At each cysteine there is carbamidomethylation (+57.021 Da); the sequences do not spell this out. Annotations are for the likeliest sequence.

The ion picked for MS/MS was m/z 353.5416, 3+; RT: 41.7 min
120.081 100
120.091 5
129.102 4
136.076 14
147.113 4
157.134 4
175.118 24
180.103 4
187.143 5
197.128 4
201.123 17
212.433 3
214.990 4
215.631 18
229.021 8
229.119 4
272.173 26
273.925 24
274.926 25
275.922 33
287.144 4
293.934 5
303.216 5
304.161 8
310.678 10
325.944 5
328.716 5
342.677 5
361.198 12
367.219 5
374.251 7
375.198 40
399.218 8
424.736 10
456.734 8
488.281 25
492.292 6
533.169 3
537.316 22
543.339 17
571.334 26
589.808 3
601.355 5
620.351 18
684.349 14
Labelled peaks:
120.081: Imm-F
175.118: y1
304.161: y2
361.198: b3
375.198: y3
488.281: y4
543.339: a5
571.334: b5
Leading candidate: FRGPLLAER (confidence 99%)
Elemental formula: C48H79N15O12; Share of listed intensity explained: 41%; Backbone bonds with an ion: 5 of 8; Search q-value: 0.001; Protein's organism: Homo sapiens; Measured neutral mass: 1057.603 Da; Stretches of unproven order: F1-G3, P4-L5

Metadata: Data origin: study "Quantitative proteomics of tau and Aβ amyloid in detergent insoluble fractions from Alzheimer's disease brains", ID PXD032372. The specimen is from Homo sapiens. Sample conditions: material: frontal cortex; clinical group: Alzheimer's disease. Enzymatic digestion was performed using trypsin. The peptide ions were fragmented by HCD; the mass spectrometer was Orbitrap Eclipse.